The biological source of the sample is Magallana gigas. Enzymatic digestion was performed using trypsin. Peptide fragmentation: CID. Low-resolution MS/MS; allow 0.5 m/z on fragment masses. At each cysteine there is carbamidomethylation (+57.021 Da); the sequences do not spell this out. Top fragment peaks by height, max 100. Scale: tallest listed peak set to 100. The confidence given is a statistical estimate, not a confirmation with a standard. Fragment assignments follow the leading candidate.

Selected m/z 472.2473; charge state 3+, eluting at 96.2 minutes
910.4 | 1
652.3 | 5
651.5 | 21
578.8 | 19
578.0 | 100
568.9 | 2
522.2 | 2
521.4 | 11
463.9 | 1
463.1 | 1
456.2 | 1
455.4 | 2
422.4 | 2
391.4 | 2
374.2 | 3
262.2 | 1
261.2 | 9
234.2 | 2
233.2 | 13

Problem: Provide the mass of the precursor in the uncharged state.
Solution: 1413.720 Da, where the mass equals 3 times (m/z − 1.00728).

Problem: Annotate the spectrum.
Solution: 233.2 is a2+ | 261.2 is b2+ | 374.2 is b3+ | 391.4 is y6++ | 521.4 is y8++ | 578.0 is y9++ | 651.5 is y10++ | 910.4 is y7+

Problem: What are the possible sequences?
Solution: LFLMEYDDIKK (very high, 99%)